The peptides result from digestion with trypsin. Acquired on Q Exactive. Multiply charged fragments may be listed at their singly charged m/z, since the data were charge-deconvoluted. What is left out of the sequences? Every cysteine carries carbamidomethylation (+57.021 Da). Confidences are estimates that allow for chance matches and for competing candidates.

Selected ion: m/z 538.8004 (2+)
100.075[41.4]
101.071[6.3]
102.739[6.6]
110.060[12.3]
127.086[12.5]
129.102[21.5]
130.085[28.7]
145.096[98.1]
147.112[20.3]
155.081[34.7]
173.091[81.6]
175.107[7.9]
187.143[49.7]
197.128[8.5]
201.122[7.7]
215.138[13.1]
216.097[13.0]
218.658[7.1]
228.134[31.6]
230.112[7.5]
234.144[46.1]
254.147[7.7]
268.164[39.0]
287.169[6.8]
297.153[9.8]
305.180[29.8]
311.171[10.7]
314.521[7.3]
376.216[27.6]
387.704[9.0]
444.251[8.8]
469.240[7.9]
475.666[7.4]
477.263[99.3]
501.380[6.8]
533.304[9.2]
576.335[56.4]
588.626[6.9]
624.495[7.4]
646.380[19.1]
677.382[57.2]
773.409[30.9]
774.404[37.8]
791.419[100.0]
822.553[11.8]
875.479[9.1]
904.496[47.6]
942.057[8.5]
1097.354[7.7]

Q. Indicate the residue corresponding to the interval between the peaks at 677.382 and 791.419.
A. The distance between the peaks is 114.037, which fits the residue mass of asparagine (N), 114.043.

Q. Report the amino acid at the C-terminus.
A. K = lysine.

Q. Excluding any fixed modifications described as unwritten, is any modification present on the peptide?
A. None.

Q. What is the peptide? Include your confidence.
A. ATLNTVTAASK (0.99)

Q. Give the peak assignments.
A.
y1-H2O	129.102
y1-NH3	130.085
a2	145.096
y1	147.112
b2-H2O	155.081
b2	173.091
internal TL-CO	187.143
internal TL-H2O	197.128
internal TV	201.122
internal TL	215.138
internal NT	216.097
internal LN	228.134
internal AAS	230.112
y2	234.144
b3-H2O	268.164
y3-H2O	287.169
y3	305.180
y4	376.216
y8-NH3 2+	387.704
y9-NH3 2+	444.251
y5	477.263
y6	576.335
y7	677.382
y8-H2O	773.409
y8-NH3	774.404
y8	791.419
y9	904.496

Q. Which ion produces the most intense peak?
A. Peak at m/z 791.419, assigned y8: the last 8 residues (NTVTAASK), charge 1+.

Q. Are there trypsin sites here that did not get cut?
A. The peptide contains none.

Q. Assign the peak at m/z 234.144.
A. m/z 234.144: y2, the last 2 residues (SK), charge 1+.